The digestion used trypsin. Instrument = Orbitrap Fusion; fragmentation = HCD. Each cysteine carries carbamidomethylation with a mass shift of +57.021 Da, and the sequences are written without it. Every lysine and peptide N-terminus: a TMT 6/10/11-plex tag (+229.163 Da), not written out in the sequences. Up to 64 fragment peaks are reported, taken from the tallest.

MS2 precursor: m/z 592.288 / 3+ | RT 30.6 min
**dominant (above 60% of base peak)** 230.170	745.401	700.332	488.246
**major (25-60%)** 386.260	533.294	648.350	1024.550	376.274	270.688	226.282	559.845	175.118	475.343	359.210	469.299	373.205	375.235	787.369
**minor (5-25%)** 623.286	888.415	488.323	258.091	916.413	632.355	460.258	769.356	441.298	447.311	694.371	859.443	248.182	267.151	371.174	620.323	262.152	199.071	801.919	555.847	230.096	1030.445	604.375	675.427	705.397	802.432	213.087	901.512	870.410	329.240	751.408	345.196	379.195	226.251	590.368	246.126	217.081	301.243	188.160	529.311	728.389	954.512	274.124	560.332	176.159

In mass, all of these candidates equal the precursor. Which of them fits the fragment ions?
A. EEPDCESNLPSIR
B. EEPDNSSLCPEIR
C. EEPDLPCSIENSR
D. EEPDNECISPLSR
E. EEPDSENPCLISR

E. Matched b and y ions per candidate: 5 for A, 4 for B, 5 for C, 6 for D and 14 for E.

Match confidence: almost certain
Marked peaks: y1 at 175.118, cleaved tag at 230.170, y2 at 262.152, b1 at 359.210, internal-PCL at 371.174, y6++ at 373.205, y3 at 375.235, a2 at 460.258, b2 at 488.246, y4 at 488.323, y5 at 648.350, b4 at 700.332, y6-NH3 at 728.389, y6 at 745.401, b5-H2O at 769.356, b5 at 787.369, y7 at 859.443, a6 at 888.415, b6 at 916.413, b7 at 1030.445